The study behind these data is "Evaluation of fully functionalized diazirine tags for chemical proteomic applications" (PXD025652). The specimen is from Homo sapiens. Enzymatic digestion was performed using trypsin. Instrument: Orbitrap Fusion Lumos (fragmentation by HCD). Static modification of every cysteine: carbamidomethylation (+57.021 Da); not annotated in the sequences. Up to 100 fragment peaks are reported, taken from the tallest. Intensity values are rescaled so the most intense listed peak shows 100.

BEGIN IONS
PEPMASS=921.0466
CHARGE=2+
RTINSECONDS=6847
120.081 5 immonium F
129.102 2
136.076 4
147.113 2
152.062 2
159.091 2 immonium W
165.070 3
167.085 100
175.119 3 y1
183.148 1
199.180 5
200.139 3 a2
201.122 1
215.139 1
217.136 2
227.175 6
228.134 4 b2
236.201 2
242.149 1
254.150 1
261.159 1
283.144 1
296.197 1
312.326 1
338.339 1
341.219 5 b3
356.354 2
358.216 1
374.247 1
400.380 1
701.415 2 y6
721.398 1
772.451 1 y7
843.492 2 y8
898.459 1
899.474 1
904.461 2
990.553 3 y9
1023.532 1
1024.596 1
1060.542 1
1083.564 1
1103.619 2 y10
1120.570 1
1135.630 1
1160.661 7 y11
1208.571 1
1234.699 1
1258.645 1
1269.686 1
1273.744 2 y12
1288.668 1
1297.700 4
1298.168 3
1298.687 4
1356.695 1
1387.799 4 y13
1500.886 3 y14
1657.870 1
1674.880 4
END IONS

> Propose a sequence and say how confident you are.
NLILNLGLFAAGVWLAR
Est. probability: 0.99

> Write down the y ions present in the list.
y1, y6, y7, y8, y9, y10, y11, y12, y13 and y14.

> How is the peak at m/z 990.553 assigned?
m/z 990.553 corresponds to y9, i.e. the last 9 residues (FAAGVWLAR), charge 1+.

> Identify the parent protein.
Mitochondrial import receptor subunit TOM6 homolog (TOMM6, Q96B49), residues 44 to 60.

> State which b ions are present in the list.
b2 and b3.